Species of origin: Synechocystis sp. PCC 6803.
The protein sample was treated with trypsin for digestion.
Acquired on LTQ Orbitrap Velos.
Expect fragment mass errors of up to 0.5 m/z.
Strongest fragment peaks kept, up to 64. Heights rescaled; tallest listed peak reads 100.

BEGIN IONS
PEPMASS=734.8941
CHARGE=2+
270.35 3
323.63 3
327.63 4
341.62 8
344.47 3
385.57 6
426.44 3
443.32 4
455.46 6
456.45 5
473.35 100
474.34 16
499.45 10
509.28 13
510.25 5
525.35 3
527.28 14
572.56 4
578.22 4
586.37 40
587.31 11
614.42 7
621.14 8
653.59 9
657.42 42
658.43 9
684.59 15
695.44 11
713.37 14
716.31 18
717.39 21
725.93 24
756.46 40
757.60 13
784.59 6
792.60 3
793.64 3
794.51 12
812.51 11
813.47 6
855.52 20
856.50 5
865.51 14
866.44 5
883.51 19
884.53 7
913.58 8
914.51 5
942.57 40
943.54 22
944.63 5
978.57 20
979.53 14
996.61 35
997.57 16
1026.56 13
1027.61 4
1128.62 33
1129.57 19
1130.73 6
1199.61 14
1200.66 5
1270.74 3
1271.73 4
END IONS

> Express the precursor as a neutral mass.
The m/z less the proton mass (1.00728), all multiplied by 2, is 1467.774 Da.

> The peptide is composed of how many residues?
Number of residues: 14.

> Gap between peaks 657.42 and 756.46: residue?
The gap is 99.04, which matches valine (V), residue mass 99.07.

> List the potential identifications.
{"TPAAWSVVALPNDK": 0.99}

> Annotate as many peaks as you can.
y4 473.35
y5 586.37
y6 657.42
y7 756.46
y8 855.52
y9 942.57
y10 1128.62
y11 1199.61
y12 1270.74
y13++ 684.59
b5 527.28
b6 614.42
b7 713.37
b8 812.51
b9 883.51
b10 996.61
b5-H2O 509.28
b7-H2O 695.44
b8-H2O 794.51
b9-H2O 865.51
b10-H2O 978.57
p-H2O++ 725.93
y4 13C 474.34
y5 13C 587.31
y6 13C 658.43
y7 13C 757.60
b8 13C 813.47
y8 13C 856.50
b9-H2O 13C 866.44
b9 13C 884.53
y9 13C 943.54
b10-H2O 13C 979.53
b10 13C 997.57
y10 13C 1129.57
y11 13C 1200.66

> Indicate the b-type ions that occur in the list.
b5, b6, b7, b8, b9 and b10.